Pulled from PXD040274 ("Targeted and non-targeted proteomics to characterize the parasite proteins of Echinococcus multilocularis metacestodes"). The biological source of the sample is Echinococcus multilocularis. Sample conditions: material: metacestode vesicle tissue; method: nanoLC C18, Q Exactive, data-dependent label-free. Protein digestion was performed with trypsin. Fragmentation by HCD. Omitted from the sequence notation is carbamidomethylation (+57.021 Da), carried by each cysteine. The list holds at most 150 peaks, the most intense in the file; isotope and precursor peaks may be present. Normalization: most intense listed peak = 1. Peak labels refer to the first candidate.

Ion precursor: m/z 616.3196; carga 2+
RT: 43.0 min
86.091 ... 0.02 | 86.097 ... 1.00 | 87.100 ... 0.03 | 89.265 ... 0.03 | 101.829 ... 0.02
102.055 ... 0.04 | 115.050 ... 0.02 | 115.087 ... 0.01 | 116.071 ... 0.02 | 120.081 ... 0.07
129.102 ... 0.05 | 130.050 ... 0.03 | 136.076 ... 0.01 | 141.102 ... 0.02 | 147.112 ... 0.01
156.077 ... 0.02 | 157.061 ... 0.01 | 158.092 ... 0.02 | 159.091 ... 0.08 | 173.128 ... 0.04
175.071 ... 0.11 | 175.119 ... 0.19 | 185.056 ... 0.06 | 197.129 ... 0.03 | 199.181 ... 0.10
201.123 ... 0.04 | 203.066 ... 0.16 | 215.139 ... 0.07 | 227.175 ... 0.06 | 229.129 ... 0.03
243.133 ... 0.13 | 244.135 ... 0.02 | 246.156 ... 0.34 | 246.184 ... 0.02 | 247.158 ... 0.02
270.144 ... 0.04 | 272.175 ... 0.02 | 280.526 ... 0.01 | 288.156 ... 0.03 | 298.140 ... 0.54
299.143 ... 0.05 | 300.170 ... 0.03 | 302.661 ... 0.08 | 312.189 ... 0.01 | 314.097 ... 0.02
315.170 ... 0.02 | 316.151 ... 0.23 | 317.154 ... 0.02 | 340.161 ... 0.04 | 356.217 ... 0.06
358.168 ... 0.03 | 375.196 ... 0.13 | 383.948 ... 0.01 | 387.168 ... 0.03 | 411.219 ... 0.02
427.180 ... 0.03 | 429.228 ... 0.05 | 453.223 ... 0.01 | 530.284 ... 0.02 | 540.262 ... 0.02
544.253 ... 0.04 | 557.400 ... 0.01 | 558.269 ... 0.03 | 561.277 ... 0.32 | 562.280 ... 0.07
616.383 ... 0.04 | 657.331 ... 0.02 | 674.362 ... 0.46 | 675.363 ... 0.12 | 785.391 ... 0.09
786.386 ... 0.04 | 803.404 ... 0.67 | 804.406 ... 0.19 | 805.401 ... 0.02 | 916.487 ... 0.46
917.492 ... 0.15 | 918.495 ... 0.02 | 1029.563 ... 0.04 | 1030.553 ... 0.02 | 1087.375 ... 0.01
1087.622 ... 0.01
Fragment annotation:
175.12: y1 +R
246.16: y2 +A
375.20: y3 +E
561.28: y4 +W
674.36: y5 +L
803.40: y6 +E
916.49: y7 +L
1029.56: y8 +L
203.07: b2 +DS
316.15: b3 +L
158.09: y1-NH3
229.13: y2-NH3
358.17: y3-NH3
544.25: y4-NH3
657.33: y5-NH3
785.39: y6-H2O
185.06: b2-H2O
298.14: b3-H2O
411.22: b4-H2O
540.26: b5-H2O
175.07: a2
288.16: a3
173.13: internal SL-CO
199.18: internal LL-CO
201.12: internal SL
215.14: internal LE-CO
227.18: internal LL
243.13: internal LE
272.18: internal LW-CO
300.17: internal LW
356.22: internal LLE
387.17: internal WEA
86.10: imm L/I
102.06: imm E
159.09: imm W
87.10: imm L/I M+1
244.14: internal LE M+1
247.16: y2 M+1
299.14: b3-H2O M+1
317.15: b3 M+1
562.28: y4 M+1
675.36: y5 M+1
804.41: y6 M+1
917.49: y7 M+1
918.50: y7 M+2
Best match: DSLLELWEAR, probability 99%
PTMs: none | Calculated mass: 1230.6245 Da | Precursor error: +0.2 ppm | Share of listed intensity explained: 87% | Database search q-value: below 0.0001 | Order not fixed by the main ion series: D1-S2